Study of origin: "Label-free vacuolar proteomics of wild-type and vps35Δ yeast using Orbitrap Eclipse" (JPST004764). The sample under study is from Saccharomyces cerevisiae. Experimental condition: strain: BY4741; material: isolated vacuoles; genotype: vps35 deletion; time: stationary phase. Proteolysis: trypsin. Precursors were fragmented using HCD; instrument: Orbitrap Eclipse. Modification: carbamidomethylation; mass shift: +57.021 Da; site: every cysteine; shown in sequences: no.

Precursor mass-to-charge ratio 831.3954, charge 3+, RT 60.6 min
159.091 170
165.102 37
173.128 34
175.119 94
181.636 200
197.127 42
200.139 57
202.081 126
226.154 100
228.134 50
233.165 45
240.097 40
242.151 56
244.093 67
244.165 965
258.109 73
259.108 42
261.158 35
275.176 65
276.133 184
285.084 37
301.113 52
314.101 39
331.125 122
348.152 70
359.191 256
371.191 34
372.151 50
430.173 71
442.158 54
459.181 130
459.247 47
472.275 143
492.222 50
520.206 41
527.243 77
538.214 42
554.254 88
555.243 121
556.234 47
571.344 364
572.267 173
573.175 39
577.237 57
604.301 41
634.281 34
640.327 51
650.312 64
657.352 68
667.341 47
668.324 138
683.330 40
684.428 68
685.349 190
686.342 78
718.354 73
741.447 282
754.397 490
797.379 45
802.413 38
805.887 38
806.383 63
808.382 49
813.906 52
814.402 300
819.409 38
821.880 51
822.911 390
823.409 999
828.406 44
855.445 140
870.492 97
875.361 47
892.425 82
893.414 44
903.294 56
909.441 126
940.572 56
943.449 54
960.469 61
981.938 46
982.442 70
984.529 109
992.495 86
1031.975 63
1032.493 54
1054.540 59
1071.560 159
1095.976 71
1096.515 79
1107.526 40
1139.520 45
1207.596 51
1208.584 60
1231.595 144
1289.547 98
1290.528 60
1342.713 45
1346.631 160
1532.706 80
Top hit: SNEQLLFQWDCSNEGIVIDPK (0.99)
Mods: only the fixed ones | Chemical formula: C109H166N28O37S | Calculated monoisotopic mass: 2491.1689 Da | Intensity explained: 53% | Cleavages seen: 17 of 20 | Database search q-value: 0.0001 | Protein match: Alpha-mannosidase (AMS1, P22855) | Location: 123-143 | Protein's organism: Saccharomyces cerevisiae | Observed mass: 2491.164 Da
Fragment assignments: 244.165 = y2 | 571.344 = y5 | 814.402 = b7-H2O | 741.447 = y7 | 359.191 = y3 | 685.349 = b6 | 276.133 = internal FQ | 572.267 = b5 | 159.091 = imm. W | 1346.631 = y12 | 1071.560 = y10 | 1231.595 = y11 | 472.275 = y4 | 668.324 = b6-NH3 | 459.181 = b4 | 202.081 = b2 | 331.125 = b3 | 555.243 = b5-NH3 | 984.529 = y9 | 226.154 = y2-H2O | 870.492 = y8 | 554.254 = b5-H2O | 1532.706 = y13 | 258.109 = internal EQ | 430.173 = internal QWD | 684.428 = y6 | 657.352 = a6 | 244.093 = internal NE | 960.469 = b8 | 1054.540 = y10-NH3 | 577.237 = internal FQWD | 242.151 = internal QL | 943.449 = b8-NH3 | 442.158 = b4-NH3 | 301.113 = internal NEG | 821.880 = y14-H2O++ | 372.151 = internal NEQ | 667.341 = b6-H2O | 233.165 = internal LF-CO | 240.097 = internal EQ-H2O | 314.101 = b3-NH3 | 261.158 = internal LF | 371.191 = internal EQL